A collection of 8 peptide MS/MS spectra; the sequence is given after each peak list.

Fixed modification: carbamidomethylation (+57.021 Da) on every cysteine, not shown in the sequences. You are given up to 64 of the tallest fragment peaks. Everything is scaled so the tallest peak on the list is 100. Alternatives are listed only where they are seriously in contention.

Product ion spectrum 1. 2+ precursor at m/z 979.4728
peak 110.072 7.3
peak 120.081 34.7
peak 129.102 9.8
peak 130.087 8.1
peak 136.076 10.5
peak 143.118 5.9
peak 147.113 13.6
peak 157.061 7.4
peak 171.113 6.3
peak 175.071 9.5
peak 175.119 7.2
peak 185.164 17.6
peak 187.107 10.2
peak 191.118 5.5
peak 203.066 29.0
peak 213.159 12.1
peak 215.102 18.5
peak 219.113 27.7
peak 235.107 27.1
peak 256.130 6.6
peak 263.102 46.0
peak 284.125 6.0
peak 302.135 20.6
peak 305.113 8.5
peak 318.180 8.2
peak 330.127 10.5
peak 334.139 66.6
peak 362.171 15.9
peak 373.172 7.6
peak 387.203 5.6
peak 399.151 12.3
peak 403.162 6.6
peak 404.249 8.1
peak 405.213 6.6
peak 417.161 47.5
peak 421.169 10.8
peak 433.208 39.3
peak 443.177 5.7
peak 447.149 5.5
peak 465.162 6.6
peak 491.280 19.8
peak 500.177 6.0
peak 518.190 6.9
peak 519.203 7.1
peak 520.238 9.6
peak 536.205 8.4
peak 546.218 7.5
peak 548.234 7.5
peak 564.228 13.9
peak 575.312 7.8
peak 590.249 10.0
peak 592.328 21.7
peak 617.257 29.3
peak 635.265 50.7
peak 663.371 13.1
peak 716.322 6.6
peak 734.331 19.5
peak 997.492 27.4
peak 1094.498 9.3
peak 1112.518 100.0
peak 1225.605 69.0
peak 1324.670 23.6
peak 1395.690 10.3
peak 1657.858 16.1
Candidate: SDVDFAVINGNYATSSGIK [high]
Observed mass: 1956.931 Da
Assigned peaks: 120.081: Imm-F | 129.102: y1-H2O | 130.087: y1-NH3 | 136.076: Imm-Y | 147.113: y1 | 175.071: a2 | 203.066: b2 | 284.125: b3-H2O | 302.135: b3 | 318.180: int FAV | 330.127: int DVD | 334.139: int DFA | 362.171: int VDF | 399.151: b4-H2O | 404.249: y4 | 417.161: b4 | 433.208: int VDFA | 491.280: y5 | 546.218: b5-H2O | 564.228: b5 | 592.328: y6 | 617.257: b6-H2O | 635.265: b6 | 663.371: y7 | 716.322: b7-H2O | 734.331: b7 | 997.492: y10

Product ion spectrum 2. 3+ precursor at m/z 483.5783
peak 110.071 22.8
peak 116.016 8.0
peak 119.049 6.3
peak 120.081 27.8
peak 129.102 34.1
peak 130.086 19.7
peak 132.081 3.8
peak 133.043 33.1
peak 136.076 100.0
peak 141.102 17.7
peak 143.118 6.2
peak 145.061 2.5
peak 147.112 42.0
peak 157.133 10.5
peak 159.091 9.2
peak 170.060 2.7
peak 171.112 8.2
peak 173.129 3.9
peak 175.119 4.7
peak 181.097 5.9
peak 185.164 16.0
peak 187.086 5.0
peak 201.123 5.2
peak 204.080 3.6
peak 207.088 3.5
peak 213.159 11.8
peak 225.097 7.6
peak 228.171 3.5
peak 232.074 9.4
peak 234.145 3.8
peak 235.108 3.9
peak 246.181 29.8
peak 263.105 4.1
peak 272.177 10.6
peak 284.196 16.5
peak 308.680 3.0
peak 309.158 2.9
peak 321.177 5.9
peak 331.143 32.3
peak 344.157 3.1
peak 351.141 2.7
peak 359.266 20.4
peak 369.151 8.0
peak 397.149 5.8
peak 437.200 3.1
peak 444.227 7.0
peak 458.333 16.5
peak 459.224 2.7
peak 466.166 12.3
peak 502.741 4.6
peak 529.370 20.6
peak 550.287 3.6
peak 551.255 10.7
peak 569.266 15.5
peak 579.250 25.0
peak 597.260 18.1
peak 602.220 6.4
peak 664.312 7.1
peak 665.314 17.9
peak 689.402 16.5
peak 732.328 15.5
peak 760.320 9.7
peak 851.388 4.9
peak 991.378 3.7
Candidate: DGSHSLYCAVIVK [very high]
Observed mass: 1447.713 Da
Assigned peaks: 110.071: Imm-H | 129.102: y1-H2O | 130.086: y1-NH3 | 133.043: Imm-C(cam) | 136.076: Imm-Y | 143.118: int AV-CO | 145.061: a2 | 147.112: y1 | 171.112: int AV | 173.129: int SL-CO | 185.164: int VI-CO | 201.123: int SL | 204.080: int CA-CO | 207.088: int SH-H2O | 213.159: int VI | 225.097: int SH | 228.171: y2-H2O | 232.074: int CA | 246.181: y2 | 284.196: int AVI | 331.143: int CAV | 359.266: y3 | 369.151: a4 | 397.149: b4 | 444.227: int CAVI | 458.333: y4 | 466.166: b5-H2O | 529.370: y5 | 569.266: a6 | 579.250: b6-H2O | 597.260: b6 | 689.402: y6 | 732.328: a7 | 760.320: b7 | 991.378: b9

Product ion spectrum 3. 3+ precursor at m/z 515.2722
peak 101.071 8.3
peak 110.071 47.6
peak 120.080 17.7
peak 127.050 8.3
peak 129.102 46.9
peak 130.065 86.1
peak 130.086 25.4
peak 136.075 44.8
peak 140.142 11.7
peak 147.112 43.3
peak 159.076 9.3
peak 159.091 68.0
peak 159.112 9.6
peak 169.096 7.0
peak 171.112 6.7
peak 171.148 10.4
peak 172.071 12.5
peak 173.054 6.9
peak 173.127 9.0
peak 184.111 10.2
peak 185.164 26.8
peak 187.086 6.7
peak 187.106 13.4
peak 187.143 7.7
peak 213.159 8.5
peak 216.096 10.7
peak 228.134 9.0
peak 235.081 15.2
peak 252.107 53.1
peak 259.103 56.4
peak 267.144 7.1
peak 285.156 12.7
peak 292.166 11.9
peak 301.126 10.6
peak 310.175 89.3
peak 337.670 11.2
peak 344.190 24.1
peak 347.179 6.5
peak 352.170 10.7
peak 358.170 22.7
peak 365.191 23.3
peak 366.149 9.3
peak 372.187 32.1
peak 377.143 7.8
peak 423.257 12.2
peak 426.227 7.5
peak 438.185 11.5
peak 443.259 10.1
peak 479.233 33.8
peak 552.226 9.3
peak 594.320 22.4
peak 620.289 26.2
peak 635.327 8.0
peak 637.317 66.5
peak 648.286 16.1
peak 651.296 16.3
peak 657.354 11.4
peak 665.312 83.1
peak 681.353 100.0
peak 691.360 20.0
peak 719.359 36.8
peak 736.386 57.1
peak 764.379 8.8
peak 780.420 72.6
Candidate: INHNWVVSGNIYK [very high]
Observed mass: 1542.795 Da
Assigned peaks: 110.071: Imm-H | 129.102: y1-H2O | 130.086: y1-NH3 | 136.075: Imm-Y | 147.112: y1 | 159.091: Imm-W | 159.112: int VS-CO | 169.096: int VS-H2O | 172.071: int GN | 187.106: int VS | 228.134: b2 | 252.107: int NH | 259.103: int SGN | 285.156: int GNI | 292.166: y2-H2O | 301.126: int NW | 310.175: y2 | 347.179: b3-H2O | 358.170: int VSGN | 365.191: b3 | 366.149: int NHN | 372.187: int SGNI | 423.257: y3 | 438.185: int HNW | 479.233: b4 | 552.226: int NHNW | 594.320: y5 | 637.317: a5 | 648.286: b5-NH3 | 665.312: b5 | 681.353: y6 | 736.386: a6 | 764.379: b6 | 780.420: y7

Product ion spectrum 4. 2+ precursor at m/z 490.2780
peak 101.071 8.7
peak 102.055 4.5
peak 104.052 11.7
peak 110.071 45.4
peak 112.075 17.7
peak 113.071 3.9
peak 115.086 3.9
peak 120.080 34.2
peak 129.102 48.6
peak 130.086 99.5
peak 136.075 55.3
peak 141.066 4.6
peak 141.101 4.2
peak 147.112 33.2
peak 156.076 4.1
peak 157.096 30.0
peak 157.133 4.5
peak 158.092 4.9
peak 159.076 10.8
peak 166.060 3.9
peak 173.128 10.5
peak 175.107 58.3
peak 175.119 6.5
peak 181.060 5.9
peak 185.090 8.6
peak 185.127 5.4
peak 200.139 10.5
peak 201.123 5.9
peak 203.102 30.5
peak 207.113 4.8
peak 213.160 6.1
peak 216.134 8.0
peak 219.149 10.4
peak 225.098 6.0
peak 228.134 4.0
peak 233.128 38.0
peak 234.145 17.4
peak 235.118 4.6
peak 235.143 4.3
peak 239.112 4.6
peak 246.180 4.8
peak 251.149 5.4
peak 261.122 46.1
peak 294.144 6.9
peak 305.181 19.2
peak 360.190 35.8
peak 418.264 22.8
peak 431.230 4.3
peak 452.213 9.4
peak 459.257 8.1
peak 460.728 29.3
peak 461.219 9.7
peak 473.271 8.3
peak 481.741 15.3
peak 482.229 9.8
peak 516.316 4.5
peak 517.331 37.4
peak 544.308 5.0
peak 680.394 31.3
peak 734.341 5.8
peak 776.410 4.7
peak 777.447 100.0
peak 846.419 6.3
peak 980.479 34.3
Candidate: TTPYVLASK [very high]
Observed mass: 978.541 Da
Assigned peaks: 129.102: y1-H2O | 130.086: y1-NH3 | 136.075: Imm-Y | 141.066: int AS-H2O | 147.112: y1 | 157.133: int LA-CO | 159.076: int AS | 175.107: a2 | 185.090: b2-H2O | 185.127: int LA | 201.123: y4-NH3(2+) | 203.102: b2 | 213.160: int VL | 216.134: y2-H2O | 233.128: int PY-CO | 234.145: y2 | 261.122: int PY | 305.181: y3 | 360.190: int PYV | 418.264: y4 | 473.271: int PYVL | 517.331: y5 | 544.308: int PYVLA | 680.394: y6 | 777.447: y7

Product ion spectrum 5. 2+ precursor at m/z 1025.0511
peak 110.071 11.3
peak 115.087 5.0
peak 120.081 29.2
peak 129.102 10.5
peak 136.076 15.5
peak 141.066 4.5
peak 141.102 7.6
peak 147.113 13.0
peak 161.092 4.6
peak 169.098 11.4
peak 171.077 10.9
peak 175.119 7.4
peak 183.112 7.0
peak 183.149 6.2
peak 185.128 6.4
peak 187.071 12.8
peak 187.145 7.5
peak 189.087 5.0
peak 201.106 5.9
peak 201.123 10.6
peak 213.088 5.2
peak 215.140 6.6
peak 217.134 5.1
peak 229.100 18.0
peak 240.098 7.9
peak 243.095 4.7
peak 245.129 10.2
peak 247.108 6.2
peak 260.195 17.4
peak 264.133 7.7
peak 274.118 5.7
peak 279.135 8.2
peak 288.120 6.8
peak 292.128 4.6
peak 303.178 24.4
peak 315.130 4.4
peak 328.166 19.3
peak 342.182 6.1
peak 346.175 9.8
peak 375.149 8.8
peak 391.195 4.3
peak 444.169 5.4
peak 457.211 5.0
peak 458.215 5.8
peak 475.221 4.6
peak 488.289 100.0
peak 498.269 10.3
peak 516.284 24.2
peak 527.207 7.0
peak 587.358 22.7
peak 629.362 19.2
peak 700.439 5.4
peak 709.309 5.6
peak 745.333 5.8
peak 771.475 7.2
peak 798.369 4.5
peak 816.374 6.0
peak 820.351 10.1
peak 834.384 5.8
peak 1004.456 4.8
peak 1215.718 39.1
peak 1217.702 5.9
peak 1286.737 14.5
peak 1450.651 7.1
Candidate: TSSTGESLAPFTVAIVPMIK [high]
Observed mass: 2048.088 Da
Assigned peaks: 120.081: Imm-F | 129.102: y1-H2O | 141.102: int AP-CO | 147.113: y1 | 161.092: a2 | 169.098: int AP | 171.077: b2-H2O | 183.112: int SL-H2O | 185.128: int LA | 187.071: int GE | 189.087: b2 | 201.106: int PM-CO | 201.123: int SL | 217.134: int PF-CO | 229.100: int PM | 245.129: int PF | 260.195: y2 | 288.120: int TGE | 328.166: int VPM | 342.182: int PMI | 346.175: int PFT | 375.149: int STGE | 488.289: y4 | 516.284: int PFTVA | 587.358: y5 | 629.362: int PFTVAI | 700.439: y6 | 745.333: b8-H2O | 771.475: y7 | 816.374: b9-H2O | 834.384: b9 | 1215.718: y11 | 1286.737: y12

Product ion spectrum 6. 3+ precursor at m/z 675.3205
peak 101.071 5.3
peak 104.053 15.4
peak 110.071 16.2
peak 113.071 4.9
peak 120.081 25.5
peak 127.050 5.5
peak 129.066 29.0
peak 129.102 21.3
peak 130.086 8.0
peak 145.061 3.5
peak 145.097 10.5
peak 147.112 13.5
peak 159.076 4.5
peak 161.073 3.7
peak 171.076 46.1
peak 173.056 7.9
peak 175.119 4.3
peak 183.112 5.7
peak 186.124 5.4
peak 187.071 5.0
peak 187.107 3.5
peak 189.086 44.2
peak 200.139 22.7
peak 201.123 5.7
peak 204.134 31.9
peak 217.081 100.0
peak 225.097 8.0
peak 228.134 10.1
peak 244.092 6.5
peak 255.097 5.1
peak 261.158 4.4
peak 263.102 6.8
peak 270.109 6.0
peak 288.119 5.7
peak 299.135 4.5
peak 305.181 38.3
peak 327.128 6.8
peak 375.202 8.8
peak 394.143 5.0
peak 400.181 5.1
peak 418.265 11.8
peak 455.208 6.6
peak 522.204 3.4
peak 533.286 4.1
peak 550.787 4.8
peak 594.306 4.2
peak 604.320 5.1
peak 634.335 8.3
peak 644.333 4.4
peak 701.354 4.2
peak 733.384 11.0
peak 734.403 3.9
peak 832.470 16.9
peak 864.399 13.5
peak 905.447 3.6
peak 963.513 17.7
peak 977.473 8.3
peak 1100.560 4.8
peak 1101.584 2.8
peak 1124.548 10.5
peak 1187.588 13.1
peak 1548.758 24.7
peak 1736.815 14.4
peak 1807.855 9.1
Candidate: TDAGMFDVSHMVVTDITGK [very high]
Observed mass: 2022.940 Da
Assigned peaks: 101.071: int AG-CO | 104.053: Imm-M | 110.071: Imm-H | 120.081: Imm-F | 129.066: int AG | 129.102: y1-H2O | 130.086: y1-NH3 | 147.112: y1 | 159.076: int TG | 186.124: y2-H2O | 187.071: int DA | 187.107: y2-NH3 | 189.086: a2 | 201.123: y4-NH3(2+) | 204.134: y2 | 217.081: b2 | 225.097: int SH | 244.092: int DAG | 263.102: int FD | 270.109: b3-H2O | 288.119: b3 | 305.181: y3 | 327.128: b4-H2O | 394.143: int MFD | 418.265: y4 | 455.208: int VSHM | 522.204: b10-H2O(2+) | 533.286: y5 | 550.787: y10(2+) | 594.306: y11(2+) | 634.335: y6 | 701.354: y13(2+) | 832.470: y8 | 963.513: y9 | 1100.560: y10 | 1187.588: y11 | 1548.758: y14 | 1736.815: y16 | 1807.855: y17

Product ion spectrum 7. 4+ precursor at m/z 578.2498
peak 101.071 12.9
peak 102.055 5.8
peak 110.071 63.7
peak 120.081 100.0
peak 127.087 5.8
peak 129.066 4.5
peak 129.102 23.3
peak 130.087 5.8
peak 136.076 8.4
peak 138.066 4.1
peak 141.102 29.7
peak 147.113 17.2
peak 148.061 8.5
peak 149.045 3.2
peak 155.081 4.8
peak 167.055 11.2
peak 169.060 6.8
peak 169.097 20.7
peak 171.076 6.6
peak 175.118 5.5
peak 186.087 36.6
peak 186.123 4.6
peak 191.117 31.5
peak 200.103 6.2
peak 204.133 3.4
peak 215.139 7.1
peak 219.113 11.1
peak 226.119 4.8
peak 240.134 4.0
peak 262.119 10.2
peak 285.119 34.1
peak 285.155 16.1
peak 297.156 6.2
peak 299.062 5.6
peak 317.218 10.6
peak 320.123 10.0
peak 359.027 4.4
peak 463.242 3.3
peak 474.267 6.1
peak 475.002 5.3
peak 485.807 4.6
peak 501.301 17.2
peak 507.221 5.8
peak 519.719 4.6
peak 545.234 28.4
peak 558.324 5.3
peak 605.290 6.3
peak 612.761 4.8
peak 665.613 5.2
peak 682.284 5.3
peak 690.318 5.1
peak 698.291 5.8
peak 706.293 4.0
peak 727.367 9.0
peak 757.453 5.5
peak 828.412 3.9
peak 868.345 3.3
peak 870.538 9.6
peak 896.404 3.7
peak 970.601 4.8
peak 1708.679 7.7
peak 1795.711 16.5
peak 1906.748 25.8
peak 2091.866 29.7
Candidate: FAPAQSSEEHRSDEGHPYHE [high]
Observed mass: 2308.970 Da
Assigned peaks: 101.071: Imm-Q | 102.055: Imm-E | 110.071: Imm-H | 120.081: Imm-F | 136.076: Imm-Y | 141.102: int AP-CO | 148.061: y1 | 169.097: int AP | 191.117: a2 | 200.103: int AQ | 219.113: b2 | 240.134: int APA | 285.119: y2 | 297.156: int PAQ | 545.234: y4 | 665.613: y17(3+) | 682.284: y5 | 868.345: y7 | 1708.679: y14 | 1795.711: y15 | 1906.748: y16-NH3 | 2091.866: y18

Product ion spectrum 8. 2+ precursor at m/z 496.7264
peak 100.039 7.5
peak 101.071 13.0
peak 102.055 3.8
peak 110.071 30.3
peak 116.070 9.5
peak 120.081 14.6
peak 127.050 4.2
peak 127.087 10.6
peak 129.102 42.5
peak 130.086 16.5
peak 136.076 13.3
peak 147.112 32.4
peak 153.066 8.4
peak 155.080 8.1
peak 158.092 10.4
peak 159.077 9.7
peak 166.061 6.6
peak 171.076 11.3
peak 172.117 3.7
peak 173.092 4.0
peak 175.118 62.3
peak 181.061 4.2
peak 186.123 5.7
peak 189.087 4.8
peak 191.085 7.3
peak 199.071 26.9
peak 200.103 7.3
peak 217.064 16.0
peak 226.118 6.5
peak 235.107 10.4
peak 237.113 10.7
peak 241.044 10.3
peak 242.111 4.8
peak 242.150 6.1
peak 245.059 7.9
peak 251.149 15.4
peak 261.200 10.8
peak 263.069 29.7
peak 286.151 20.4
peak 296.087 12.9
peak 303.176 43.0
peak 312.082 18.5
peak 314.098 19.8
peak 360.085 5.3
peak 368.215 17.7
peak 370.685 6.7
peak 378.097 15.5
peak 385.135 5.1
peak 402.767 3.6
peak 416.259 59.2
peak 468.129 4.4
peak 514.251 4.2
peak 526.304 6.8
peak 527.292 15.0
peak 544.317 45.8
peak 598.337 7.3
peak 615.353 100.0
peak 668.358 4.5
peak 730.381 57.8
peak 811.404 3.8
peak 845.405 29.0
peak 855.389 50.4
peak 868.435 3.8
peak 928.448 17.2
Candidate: M(ox)DDAQIQR [very high]
Observed mass: 991.438 Da
Assigned peaks: 101.071: Imm-Q | 158.092: y1-NH3 | 175.118: y1 | 199.071: b2-CH4SO | 200.103: int AQ | 242.150: int QI | 245.059: b2-H2O | 263.069: b2 | 286.151: y2-NH3 | 303.176: y2 | 314.098: b3-CH4SO | 360.085: b3-H2O | 378.097: b3 | 385.135: b4-CH4SO | 416.259: y3 | 526.304: y4-H2O | 527.292: y4-NH3 | 544.317: y4 | 615.353: y5 | 730.381: y6 | 845.405: y7

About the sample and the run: Digestion was done with trypsin. Instrument for these spectra: Q Exactive. Charge deconvolution was applied to those fragments whose charge was readable.